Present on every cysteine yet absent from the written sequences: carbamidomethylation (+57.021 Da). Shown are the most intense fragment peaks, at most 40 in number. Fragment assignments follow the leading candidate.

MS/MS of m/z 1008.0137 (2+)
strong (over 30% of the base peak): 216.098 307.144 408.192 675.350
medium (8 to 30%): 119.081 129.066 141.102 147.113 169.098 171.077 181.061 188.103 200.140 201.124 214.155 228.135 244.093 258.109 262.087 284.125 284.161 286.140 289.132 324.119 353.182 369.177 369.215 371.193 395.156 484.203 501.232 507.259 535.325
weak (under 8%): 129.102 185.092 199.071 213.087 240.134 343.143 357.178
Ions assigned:
129.102	y1-H2O+
141.102	internal PA-CO
147.113	y1+
169.098	internal PA
185.092	internal DP-CO
188.103	a2+
199.071	b2-NH3+
200.140	internal NL-CO
201.124	internal VT
213.087	internal DP
216.098	b2+
228.135	internal NL
244.093	internal QD
258.109	internal EQ
262.087	internal TC
284.125	internal DPA
286.140	internal LGD
289.132	y2-H2O+
307.144	y2+
353.182	internal IEQ-H2O
357.178	internal LQD
369.177	b4-NH3+
369.215	internal PAVT
371.193	internal IEQ
408.192	y3+
484.203	b5-NH3+
501.232	b5+
507.259	y4+
675.350	y6+
Likeliest peptide: TNLGDIEQLLQDPAVTCK, 90%
Modified residues: only the fixed ones | Explained intensity: 81% | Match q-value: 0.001 | Protein match: C-type lectin domain-containing protein (MGAL_10B066371, A0A8B6DQ42) | Measured neutral mass: 2014.013 Da | Residues whose order the peaks leave open: T1-N2, L3-D5, I6-D12, P13-A14

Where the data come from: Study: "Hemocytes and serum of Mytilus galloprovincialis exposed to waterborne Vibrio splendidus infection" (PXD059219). organism=Mytilus galloprovincialis. Sample conditions: run type: fraction series; material: hemocytes; tmt mix: 5 control and 5 Vibrio splendidus infected pools; fraction: high pH fraction 2. Proteins were proteolysed with trypsin. Instrument | LTQ Orbitrap Elite.